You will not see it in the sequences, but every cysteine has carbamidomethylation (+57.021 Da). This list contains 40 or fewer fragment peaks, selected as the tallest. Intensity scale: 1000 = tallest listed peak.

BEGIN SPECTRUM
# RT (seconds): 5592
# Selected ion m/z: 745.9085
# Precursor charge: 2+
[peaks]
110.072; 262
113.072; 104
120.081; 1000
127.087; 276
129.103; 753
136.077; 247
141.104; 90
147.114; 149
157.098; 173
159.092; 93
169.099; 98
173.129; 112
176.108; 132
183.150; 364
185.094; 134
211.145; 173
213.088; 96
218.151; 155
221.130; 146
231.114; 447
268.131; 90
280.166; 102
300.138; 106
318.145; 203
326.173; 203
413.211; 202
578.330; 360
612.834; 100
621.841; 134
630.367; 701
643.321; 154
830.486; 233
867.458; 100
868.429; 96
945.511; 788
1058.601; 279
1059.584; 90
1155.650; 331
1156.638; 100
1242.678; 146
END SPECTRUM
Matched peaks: 120.081 Imm-F, 129.103 y(1)-H2O+, 147.114 y(1)+, 157.098 internal SP-CO, 183.150 internal PI-CO, 185.094 internal SP, 211.145 internal PI, 218.151 y(2)+, 221.130 a(2)+, 231.114 b(2)-H2O+, 300.138 internal PMA, 318.145 b(3)-H2O+, 326.173 internal PID, 578.330 y(11)++, 612.834 y(12)-H2O++, 621.841 y(12)++, 630.367 y(6)+, 830.486 y(8)+, 945.511 y(9)+, 1058.601 y(10)+, 1155.650 y(11)+, 1242.678 y(12)+
First choice: FTSPIDSIPMALAK (low, 45%) or FTSPIDSLPMALAK (low, 45%)
The sequence fits with Ile and with Leu.

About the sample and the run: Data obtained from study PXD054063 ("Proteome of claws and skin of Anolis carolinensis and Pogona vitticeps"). Species in the dataset: Anolis carolinensis and Pogona vitticeps. Enzyme used for proteolysis: trypsin. Instrument: Orbitrap Exploris 480, HCD.